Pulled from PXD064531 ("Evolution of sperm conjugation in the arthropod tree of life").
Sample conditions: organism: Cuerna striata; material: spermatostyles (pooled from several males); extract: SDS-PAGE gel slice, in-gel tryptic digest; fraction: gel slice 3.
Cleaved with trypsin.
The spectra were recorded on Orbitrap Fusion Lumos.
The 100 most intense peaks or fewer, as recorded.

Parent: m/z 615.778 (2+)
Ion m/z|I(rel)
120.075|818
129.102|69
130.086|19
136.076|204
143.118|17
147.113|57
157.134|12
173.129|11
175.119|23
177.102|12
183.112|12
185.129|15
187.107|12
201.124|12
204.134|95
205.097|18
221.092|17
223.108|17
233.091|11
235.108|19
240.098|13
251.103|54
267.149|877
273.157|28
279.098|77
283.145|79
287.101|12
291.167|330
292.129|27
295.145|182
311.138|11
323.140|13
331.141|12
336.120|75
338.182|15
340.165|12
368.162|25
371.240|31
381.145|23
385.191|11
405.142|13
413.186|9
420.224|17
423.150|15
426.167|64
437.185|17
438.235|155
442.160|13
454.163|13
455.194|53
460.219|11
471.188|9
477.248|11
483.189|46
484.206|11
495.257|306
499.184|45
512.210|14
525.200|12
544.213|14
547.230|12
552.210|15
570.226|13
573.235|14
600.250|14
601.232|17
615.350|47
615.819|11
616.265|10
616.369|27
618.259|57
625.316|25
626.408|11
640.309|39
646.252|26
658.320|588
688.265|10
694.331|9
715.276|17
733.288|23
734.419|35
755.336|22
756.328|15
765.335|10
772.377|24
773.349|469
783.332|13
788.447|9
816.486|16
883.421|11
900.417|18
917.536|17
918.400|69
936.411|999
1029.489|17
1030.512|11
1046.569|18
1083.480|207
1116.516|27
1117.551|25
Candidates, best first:
  FFYDYGFSGK [very strong]
PTMs: none; Molecular formula: C62H75N11O16; Calculated monoisotopic mass: 1229.5393 Da; Explained intensity: 75%; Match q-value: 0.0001; Protein match: NADH dehydrogenase [ubiquinone] 1 beta subcomplex subunit 11, mitochondrial (g.17969, A0A1B6FHV7); Residues whose order the peaks leave open: none
Peaks accounted for: 147.113 y1 | 204.134 y2 | 291.167 y3 | 438.235 y4 | 495.257 y5 | 658.320 y6 | 773.349 y7 | 936.411 y8 | 1083.480 y9 | 295.145 b2 | 573.235 b4 | 129.102 y1-H2O | 130.086 y1-NH3 | 187.107 y2-NH3 | 273.157 y3-H2O | 420.224 y4-H2O | 477.248 y5-H2O | 640.309 y6-H2O | 755.336 y7-H2O | 918.400 y8-H2O | 267.149 a2 | 177.102 int. GF-CO | 205.097 int. GF | 221.092 int. YG | 235.108 int. FS | 251.103 int. YD-CO | 279.098 int. YD | 283.145 int. FY-CO | 292.129 int. GFS | 311.138 int. FY | 336.120 int. DYG | 368.162 int. YGF | 426.167 int. FYD | 442.160 int. YDY | 455.194 int. YGFS | 483.189 int. DYGF | 499.184 int. YDYG | 136.076 imm. Y